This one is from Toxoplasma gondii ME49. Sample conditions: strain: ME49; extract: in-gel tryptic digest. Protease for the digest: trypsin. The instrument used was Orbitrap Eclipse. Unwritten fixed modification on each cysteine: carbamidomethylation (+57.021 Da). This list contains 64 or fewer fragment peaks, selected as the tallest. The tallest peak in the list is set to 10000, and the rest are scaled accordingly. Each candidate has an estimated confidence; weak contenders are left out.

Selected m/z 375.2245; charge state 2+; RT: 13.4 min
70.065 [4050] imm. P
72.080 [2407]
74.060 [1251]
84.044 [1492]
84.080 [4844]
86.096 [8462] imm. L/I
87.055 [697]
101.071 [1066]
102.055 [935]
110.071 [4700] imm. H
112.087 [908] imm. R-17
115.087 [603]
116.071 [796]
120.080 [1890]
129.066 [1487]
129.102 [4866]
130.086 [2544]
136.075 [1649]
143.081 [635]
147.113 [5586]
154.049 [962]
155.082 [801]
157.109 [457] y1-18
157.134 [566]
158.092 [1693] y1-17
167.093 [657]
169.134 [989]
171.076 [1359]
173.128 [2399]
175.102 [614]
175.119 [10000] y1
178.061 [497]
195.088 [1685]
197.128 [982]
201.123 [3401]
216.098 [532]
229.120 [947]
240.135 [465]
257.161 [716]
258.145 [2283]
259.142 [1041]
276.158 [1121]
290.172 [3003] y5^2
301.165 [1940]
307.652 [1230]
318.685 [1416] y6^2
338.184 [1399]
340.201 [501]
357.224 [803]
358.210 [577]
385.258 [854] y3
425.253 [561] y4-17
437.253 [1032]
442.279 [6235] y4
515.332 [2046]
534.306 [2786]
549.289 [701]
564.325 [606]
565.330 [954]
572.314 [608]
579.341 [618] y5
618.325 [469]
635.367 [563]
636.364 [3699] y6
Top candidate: IGHGPLR
ID confidence: confident
Modifications: none | Elemental formula: C33H56N12O8 | Monoisotopic mass: 748.4344 Da | Error: +0.1 ppm | Share of listed intensity explained: 40% | Protein's organism: Toxoplasma gondii | Measured neutral mass: 748.434 Da | Order not shown by the fragments: P5-L6